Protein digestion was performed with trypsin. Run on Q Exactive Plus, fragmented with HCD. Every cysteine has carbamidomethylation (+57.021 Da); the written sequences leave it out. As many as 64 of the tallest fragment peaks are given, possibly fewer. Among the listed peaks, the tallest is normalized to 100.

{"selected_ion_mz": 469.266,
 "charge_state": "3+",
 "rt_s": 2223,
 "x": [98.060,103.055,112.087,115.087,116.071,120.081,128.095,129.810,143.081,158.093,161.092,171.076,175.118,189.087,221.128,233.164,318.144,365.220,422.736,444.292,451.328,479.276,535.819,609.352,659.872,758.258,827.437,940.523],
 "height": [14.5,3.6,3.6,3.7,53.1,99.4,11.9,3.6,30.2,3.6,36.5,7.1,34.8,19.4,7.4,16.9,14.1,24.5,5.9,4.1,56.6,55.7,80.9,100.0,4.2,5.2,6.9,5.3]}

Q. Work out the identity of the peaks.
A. 609.35: y10^2; 120.08: Imm-F; 535.82: y9^2; 479.28: y8^2; 161.09: a2; 175.12: y1; 365.22: y6^2; 189.09: b2; 318.14: b3-18; 171.08: b2-18; 827.44: y7-17; 422.74: y7^2; 940.52: y8-17; 659.87: y11^2; 444.29: y4; 112.09: Imm-R-17; 158.09: y1-17

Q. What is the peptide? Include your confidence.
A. {"STFLIDREGVIR": 0.99}

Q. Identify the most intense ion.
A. The peak at m/z 609.352 comes from y10^2, that is, the last 10 residues (FLIDREGVIR), charge 2+.

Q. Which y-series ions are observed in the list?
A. y1, y4, y6, y7, y8, y9, y10 and y11.

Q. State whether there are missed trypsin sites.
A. 1 in total, after R7.

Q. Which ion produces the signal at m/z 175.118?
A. That's y1 at m/z 175.118, in other words the last residue (R), charge 1+.